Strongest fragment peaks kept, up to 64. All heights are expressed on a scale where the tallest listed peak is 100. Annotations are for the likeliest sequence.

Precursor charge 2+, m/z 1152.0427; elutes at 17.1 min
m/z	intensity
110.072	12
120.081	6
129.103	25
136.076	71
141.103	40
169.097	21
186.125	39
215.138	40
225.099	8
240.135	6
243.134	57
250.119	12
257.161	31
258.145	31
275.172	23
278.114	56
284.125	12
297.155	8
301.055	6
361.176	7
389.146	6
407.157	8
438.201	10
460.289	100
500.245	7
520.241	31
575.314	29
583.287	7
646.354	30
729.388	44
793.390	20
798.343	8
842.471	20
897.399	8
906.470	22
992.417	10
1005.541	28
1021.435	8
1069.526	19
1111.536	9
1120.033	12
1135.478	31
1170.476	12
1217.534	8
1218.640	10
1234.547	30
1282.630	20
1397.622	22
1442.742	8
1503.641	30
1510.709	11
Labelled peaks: 275.172 (y2), 460.289 (y3), 575.314 (y4), 646.354 (y5), 793.390 (y6), 906.470 (y7), 1069.526 (y8), 1282.630 (y10), 243.134 (b2), 520.241 (b4), 1021.435 (b8), 1135.478 (b9), 1234.547 (b10), 1397.622 (b11), 1510.709 (b12), 129.103 (y1-H2O), 257.161 (y2-H2O), 258.145 (y2-NH3), 729.388 (y6-CH4SO), 842.471 (y7-CH4SO), 1005.541 (y8-CH4SO), 1218.640 (y10-CH4SO), 1442.742 (y12-CH4SO), 1217.534 (b10-NH3), 215.138 (a2), 225.099 (internal-SH), 250.119 (internal-YN-CO), 278.114 (internal-YN), 389.146 (internal-EYN-H2O), 407.157 (internal-EYN), 500.245 (internal-ADK[Carbamidomethyl]Q), 110.072 (Imm-H), 136.076 (Imm-Y)
Putative peptide: LEYNYNSHNVYIM[Oxidation]ADK[Carbamidomethyl]QK
Match probability: 90%
Mods: oxidation on M13 and carbamidomethylation on K16; Molecular formula: C101H151N27O33S; Theoretical neutral mass: 2302.0688 Da; Precursor mass error: +0.9 ppm; Matched intensity: 78%; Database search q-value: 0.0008

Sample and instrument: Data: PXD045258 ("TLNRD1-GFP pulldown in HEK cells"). The sample derives from Homo sapiens. Experimental condition: strain: HEK293T; material: cell lysate; genotype: transient expression of GFP; treatment: GFP bait (control); medium: DMEM with 10% fetal bovine serum; extract: GFP-Trap pulldown. Enzymatic digestion was performed using trypsin. Instrument = Orbitrap Fusion Lumos; fragmentation = HCD.